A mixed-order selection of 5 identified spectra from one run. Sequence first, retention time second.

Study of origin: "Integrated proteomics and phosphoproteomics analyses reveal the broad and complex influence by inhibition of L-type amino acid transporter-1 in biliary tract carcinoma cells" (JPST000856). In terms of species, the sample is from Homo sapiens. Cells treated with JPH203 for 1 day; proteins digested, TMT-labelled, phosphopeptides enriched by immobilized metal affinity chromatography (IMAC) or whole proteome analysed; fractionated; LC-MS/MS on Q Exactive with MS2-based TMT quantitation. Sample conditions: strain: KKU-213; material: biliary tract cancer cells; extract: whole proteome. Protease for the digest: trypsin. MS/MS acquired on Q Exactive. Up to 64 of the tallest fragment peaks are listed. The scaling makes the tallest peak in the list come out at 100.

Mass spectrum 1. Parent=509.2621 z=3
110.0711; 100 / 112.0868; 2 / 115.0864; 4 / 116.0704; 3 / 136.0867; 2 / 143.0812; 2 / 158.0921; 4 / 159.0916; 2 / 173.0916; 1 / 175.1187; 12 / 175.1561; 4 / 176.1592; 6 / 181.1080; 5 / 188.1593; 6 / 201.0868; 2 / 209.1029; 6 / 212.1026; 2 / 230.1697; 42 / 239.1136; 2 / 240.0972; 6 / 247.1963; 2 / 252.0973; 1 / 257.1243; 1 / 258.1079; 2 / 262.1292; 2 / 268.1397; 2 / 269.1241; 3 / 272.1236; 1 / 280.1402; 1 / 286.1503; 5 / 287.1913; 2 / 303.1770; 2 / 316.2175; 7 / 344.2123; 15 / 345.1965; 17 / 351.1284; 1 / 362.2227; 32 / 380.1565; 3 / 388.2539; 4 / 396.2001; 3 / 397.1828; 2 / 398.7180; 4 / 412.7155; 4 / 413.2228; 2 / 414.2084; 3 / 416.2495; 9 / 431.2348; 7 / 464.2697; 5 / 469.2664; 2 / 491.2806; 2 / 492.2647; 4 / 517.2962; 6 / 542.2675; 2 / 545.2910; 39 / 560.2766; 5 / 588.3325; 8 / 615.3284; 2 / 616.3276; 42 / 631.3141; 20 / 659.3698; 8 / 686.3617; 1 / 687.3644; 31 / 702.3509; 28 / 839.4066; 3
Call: [+229.1629]-WEAAHAAEQQR
Conf.: 99%
Lower-ranked matches: -
What each peak is: 110.07: immonium H; 112.09: immonium R-NH3; 115.09: internal AA-CO; 143.08: internal AA; 158.09: y_1-NH3; 159.09: immonium W; 173.09: internal EA-CO; 175.12: y_1; 181.11: internal AH-CO; 201.09: internal EA; 209.10: internal AH; 230.17: cleaved tag; 240.10: internal EQ-H2O; 257.12: internal QQ; 258.11: internal EQ; 272.12: internal EAA; 280.14: internal AAH; 286.15: y_2-NH3; 303.18: y_2; 388.25: a_1; 412.72: b_5++; 413.22: y_3-H2O; 414.21: y_3-NH3; 416.25: b_1; 431.23: y_3; 517.30: a_2; 542.27: y_4-H2O; 545.29: b_2; 560.28: y_4; 588.33: a_3; 616.33: b_3; 631.31: y_5; 659.37: a_4; 687.36: b_4; 702.35: y_6; 839.41: y_7
RT (min): 52.5

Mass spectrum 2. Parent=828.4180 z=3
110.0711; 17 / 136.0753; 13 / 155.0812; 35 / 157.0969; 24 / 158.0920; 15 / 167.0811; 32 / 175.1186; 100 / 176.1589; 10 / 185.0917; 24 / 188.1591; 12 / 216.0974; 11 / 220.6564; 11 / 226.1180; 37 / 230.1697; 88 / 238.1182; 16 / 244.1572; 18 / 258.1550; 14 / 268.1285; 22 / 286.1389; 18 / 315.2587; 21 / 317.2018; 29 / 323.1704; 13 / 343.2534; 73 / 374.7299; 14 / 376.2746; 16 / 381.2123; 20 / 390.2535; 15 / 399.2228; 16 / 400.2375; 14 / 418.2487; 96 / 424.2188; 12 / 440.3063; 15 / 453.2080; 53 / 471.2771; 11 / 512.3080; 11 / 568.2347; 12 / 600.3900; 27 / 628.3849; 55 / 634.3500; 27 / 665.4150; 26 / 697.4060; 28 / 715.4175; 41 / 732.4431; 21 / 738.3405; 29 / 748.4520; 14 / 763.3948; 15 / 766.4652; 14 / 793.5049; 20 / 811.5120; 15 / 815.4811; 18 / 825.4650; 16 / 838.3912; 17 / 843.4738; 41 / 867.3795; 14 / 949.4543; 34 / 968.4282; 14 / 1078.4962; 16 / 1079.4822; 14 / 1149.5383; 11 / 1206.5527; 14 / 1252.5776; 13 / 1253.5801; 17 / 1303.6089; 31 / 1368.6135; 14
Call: [+229.1629]-LPPQTLEGDPGAEGEEGTTTVR
Conf.: 99%
Lower-ranked matches: -
What each peak is: 158.09: y_1-NH3; 175.12: y_1; 226.12: internal PGA; 230.17: cleaved tag; 315.26: a_1; 323.17: internal PPQ; 343.25: b_1; 424.22: internal PPQT; 440.31: b_2; 634.35: y_6; 665.42: b_4; 738.34: y_15++; 748.45: b_5-H2O; 763.39: y_7; 766.47: b_5; 949.45: y_9; 1078.50: y_10; 1149.54: y_11; 1206.55: y_12; 1303.61: y_13
RT (min): 85.9

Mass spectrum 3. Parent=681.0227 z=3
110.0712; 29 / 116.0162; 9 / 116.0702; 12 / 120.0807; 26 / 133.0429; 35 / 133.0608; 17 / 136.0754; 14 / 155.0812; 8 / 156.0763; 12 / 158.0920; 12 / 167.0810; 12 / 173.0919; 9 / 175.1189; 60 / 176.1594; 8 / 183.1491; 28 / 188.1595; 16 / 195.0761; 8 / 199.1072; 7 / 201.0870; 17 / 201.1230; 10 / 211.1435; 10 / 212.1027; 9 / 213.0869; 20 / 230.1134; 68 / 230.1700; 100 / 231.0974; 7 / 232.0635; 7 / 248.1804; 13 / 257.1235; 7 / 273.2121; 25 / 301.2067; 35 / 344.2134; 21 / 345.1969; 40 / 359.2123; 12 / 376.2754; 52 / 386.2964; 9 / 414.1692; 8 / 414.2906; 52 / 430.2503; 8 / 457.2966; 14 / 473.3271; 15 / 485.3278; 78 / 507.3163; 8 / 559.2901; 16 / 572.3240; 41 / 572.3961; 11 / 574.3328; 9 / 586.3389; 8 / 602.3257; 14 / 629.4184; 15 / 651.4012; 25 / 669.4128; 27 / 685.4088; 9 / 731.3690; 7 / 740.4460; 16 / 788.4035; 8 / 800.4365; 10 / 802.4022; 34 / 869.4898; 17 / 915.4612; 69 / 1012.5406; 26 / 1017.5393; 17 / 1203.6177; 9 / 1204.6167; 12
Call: [+229.1629]-ALAPSAEC[+57.0215]PIAEENLAR
Conf.: 99%
Lower-ranked matches: -
What each peak is: 133.04: immonium C(cam); 158.09: y_1-NH3; 175.12: y_1; 230.17: cleaved tag; 273.21: a_1; 301.21: b_1; 386.30: a_2; 414.29: b_2; 485.33: b_3; 602.33: y_5; 651.40: b_5-H2O; 669.41: b_5; 731.37: y_6; 740.45: b_6; 802.40: y_7; 869.49: b_7; 1012.54: y_9
RT (min): 91.4

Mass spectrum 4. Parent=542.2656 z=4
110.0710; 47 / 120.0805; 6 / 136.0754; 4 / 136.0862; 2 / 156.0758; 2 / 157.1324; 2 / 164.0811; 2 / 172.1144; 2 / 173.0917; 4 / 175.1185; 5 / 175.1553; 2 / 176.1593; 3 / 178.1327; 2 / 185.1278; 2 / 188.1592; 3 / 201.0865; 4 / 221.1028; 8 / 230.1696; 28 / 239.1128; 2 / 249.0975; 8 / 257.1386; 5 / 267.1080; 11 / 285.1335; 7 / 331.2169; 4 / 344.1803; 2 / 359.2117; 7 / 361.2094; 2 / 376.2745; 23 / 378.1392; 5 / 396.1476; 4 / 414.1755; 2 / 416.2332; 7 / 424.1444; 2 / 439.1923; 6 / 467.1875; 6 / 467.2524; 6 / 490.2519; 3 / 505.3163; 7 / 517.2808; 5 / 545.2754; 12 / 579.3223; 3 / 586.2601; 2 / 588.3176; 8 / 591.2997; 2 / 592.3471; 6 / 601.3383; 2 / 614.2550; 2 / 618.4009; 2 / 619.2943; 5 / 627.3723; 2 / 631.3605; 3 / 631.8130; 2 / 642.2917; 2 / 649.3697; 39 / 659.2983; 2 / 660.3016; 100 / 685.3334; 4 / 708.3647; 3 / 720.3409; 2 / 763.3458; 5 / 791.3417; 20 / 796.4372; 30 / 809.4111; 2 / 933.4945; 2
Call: [+229.1629]-EGEDMIAEEHFGSEK[+229.1629]
Conf.: 99%
Lower-ranked matches: -
What each peak is: 110.07: immonium H; 120.08: immonium F; 157.13: internal IA-CO; 173.09: internal AE-CO; 185.13: internal IA; 201.09: internal AE; 230.17: cleaved tag; 239.11: internal EH-CO; 249.10: internal EH-H2O; 257.14: internal HF-CO; 267.11: internal EH; 285.13: internal HF; 331.22: a_1; 359.21: b_1; 376.27: y_1; 378.14: internal EEH-H2O; 396.15: internal EEH; 414.18: internal EHF; 416.23: b_2; 467.19: internal AEEH; 467.25: y_6++; 505.32: y_2; 517.28: a_3; 545.28: b_3; 592.35: y_3; 631.36: y_4-H2O; 631.81: y_9++; 642.29: b_4-H2O; 649.37: y_4; 660.30: b_4; 763.35: a_5; 791.34: b_5; 796.44: y_5; 933.49: y_6
Probably co-isolated: [+229.1629]-MEETPTEYLQR/3 at m/z 542.61, with 175.12: y_1; 490.25: b_2; 579.32: y_4; 619.29: b_3; 708.36: y_5; 720.34: b_4; 809.41: y_6
RT (min): 85.4

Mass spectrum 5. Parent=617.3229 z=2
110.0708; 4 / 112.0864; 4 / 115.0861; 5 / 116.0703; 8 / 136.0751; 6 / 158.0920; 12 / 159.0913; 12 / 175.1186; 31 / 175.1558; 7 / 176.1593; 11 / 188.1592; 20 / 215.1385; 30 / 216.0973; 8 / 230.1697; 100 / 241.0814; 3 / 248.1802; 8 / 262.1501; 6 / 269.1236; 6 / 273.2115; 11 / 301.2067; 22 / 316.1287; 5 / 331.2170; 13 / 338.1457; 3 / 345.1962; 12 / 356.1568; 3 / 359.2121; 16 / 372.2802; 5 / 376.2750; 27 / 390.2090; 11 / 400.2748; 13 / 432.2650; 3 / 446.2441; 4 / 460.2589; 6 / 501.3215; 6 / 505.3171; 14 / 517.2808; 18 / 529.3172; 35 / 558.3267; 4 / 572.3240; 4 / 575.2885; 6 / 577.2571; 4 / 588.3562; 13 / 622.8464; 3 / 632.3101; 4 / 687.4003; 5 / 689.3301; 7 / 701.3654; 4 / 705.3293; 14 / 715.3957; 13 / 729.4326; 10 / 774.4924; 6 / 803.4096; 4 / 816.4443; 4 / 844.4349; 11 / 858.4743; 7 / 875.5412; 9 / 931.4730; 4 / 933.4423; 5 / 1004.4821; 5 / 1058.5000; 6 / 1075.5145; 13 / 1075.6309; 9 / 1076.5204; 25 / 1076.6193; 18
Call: [+229.1629]-AVEWESQR
Conf.: 99%
Lower-ranked matches: -
What each peak is: 112.09: immonium R-NH3; 158.09: y_1-NH3; 159.09: immonium W; 175.12: y_1; 230.17: cleaved tag; 273.21: a_1; 301.21: b_1; 372.28: a_2; 390.21: y_3; 400.27: b_2; 501.32: a_3; 529.32: b_3; 687.40: a_4; 705.33: y_5; 715.40: b_4; 816.44: a_5; 844.43: b_5; 931.47: b_6; 933.44: y_7
RT (min): 63.2